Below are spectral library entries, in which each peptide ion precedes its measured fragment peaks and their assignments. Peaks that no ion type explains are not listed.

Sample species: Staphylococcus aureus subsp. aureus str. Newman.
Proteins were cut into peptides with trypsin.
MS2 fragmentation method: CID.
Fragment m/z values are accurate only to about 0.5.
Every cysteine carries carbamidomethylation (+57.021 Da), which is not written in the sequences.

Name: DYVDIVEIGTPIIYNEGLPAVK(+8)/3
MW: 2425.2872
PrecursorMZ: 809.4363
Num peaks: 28
422.3 579 y4
499.9 103 y9^2+
535.4 106 y5
592.3 330 y6
593.2 90 y6 isotope
606.3 255 b5
661.5 670 y12^2+
705.4 320 b6
706.4 114 b6 isotope
712.0 387 y13^2+
721.4 134 y7
740.5 925 y14^2+
797.0 605 y15^2+
834.3 325 b7
861.6 453 y16^2+
911.1 561 y17^2+
947.4 999 b8
948.5 306 b8 isotope
998.6 286 y9
999.6 149 y9 isotope
1003.2 180 b18^2+
1004.5 216 b9
1025.4 211 y19^2+
1074.6 182 y20^2+
1105.7 258 b10
1106.7 94 b10 isotope
1111.8 91 y10
1315.7 138 b12
Estimated probability: 99%

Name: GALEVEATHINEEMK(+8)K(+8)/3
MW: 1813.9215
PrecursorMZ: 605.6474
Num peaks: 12
242.2 37 b3
371.2 37 b4
470.3 35 b5
522.9 37 y8^2+
563.0 734 y14^3+
573.5 71 y9^2+
673.5 378 y11^2+
723.0 999 y12^2+
778.3 118 y13-H2O^2+
787.6 858 y13^2+
794.5 29 y6
843.9 262 y14^2+
Estimated probability: 99%

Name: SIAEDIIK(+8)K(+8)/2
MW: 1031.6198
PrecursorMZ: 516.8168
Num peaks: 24
155.2 24 y1
173.1 299 a2
201.1 137 b2
254.2 30 b3-H2O
272.1 88 b3
291.3 47 y2
401.3 48 b4
402.1 18 b4 isotope
404.3 32 y3
416.7 409 y7^2+
473.3 91 y8^2+
498.3 120 b5-H2O
507.6 492 precursor-H2O^2+
629.4 40 b6
632.5 163 y5
633.4 23 y5 isotope
724.5 31 b7-H2O
743.5 27 y6-H2O
761.6 160 y6
762.6 32 y6 isotope
814.5 35 y7-H2O
832.6 999 y7
833.5 143 y7 isotope
878.6 22 b8
Estimated probability: 99%

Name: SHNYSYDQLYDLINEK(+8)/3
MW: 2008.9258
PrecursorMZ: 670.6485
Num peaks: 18
339.2 118 b3
398.3 292 y3
452.0 139 y7^2+
511.3 247 y4
546.0 438 b9-H2O^2+
554.8 562 b9^2+
624.5 245 y5
636.4 365 b10^2+
693.8 121 b11^2+
739.4 662 y6
750.5 393 b12^2+
798.1 340 b13-H2O^2+
806.8 563 b13^2+
902.6 999 y7
928.5 166 b15^2+
995.3 290 b8
1015.7 140 y8
1108.5 168 b9
Estimated probability: 99%

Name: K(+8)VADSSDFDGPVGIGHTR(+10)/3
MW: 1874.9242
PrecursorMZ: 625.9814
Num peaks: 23
422.3 133 b4
452.4 860 y9^2+
480.3 710 y4
481.3 98 y4 isotope
555.4 122 b11-H2O^2+
583.5 272 y11^2+
593.4 240 y5
614.2 780 b12^2+
650.4 899 y6
651.4 173 y6 isotope
711.5 200 b7
728.1 475 y14^2+
749.5 146 y7
785.6 202 y15^2+
796.1 94 b16^2+
821.1 999 y16^2+
846.7 238 b17^2+ or y8
870.6 814 y17^2+
903.5 207 y9
973.5 614 b9
974.5 263 b9 isotope
1030.5 291 b10
1031.5 113 b10 isotope
Estimated probability: 99%